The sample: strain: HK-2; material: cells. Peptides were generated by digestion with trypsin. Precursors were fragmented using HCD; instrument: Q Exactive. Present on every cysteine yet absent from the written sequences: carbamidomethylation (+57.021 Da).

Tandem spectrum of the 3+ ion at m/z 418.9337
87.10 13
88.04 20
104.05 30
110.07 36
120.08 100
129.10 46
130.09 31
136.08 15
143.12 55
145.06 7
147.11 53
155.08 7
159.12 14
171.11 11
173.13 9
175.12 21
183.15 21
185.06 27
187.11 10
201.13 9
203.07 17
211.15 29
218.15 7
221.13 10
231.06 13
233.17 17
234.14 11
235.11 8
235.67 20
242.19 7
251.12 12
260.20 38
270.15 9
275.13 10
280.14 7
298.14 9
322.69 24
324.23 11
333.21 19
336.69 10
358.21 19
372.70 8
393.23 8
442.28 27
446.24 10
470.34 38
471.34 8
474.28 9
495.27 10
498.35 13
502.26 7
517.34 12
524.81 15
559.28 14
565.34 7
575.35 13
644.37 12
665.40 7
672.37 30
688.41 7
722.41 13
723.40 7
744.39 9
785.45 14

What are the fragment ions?
147.11 -> y1; 260.20 -> y2; 470.34 -> y4; 235.67 -> y4++; 171.11 -> b2; 502.26 -> b5; 559.28 -> b6; 280.14 -> b6++; 672.37 -> b7; 336.69 -> b7++; 785.45 -> b8; 393.23 -> b8++; 129.10 -> y1-H2O; 130.09 -> y1-NH3; 242.19 -> y2-H2O; 143.12 -> a2; 644.37 -> a7; 324.23 -> int LLP; 110.07 -> imm. H

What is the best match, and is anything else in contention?
GIHHGGLLPILK - 99%

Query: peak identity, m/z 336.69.
m/z 336.69 is b7++: the first 7 residues (GIHHGGL), charge 2+.